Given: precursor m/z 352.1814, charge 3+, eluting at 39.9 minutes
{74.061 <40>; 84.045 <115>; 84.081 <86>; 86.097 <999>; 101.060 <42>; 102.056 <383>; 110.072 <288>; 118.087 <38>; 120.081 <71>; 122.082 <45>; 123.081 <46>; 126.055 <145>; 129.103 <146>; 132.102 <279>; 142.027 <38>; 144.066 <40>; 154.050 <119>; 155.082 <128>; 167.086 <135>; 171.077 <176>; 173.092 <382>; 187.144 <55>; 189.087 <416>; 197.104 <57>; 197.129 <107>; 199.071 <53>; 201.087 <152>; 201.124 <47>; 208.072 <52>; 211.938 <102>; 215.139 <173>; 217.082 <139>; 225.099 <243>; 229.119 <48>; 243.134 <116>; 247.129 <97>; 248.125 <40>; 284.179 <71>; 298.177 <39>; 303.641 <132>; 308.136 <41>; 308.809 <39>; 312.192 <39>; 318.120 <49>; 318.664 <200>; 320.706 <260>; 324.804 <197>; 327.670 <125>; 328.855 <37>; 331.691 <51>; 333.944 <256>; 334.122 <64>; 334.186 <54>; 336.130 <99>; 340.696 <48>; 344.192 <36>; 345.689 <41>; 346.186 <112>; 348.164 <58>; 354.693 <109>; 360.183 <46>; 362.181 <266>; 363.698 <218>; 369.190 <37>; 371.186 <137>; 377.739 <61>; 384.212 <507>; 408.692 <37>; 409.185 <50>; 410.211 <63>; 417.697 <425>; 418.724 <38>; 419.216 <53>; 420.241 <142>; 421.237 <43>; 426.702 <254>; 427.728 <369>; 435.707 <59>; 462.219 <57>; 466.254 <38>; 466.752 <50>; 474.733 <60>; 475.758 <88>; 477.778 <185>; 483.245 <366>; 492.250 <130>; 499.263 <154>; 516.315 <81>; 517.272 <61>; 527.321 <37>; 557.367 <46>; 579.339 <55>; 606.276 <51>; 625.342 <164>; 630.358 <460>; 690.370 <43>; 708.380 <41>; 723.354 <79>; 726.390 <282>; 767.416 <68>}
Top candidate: AESHNRIDL
Probability: 99%
Close rivals: -
Formula: C43H71N15O16
Theoretical neutral mass: 1053.5203 Da
Precursor mass error: +1.9 ppm
Explained intensity: 39%
Source protein: Kelch-like protein 8 (KLHL8, Q9P2G9)
Residues: 176-184
Organism: Homo sapiens
Observed mass: 1053.522 Da
Order taken from the database: none
Matched peaks: 84.045: imm. E-H2O; 86.097: imm. L/I; 102.056: imm. E; 110.072: imm. H; 132.102: y1; 173.092: a2; 201.087: b2; 229.119: y2-H2O; 247.129: y2; 348.164: b6 2+; 384.212: y6 2+; 418.724: y7-H2O 2+; 419.216: y7-NH3 2+; 427.728: y7 2+; 462.219: b8 2+; 483.245: y8-H2O 2+; 492.250: y8 2+; 499.263: int(NRID); 516.315: y4; 630.358: y5; 767.416: y6

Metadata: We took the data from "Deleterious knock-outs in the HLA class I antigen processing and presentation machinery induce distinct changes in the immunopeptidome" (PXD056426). Organism: Homo sapiens. Recorded for this sample: strain: HAP1; material: cultured cells; extract: HLA class I immunopeptides (W6/32 immunoprecipitation). No protease was used to prepare these peptides. Instrument: Q Exactive HF, HCD.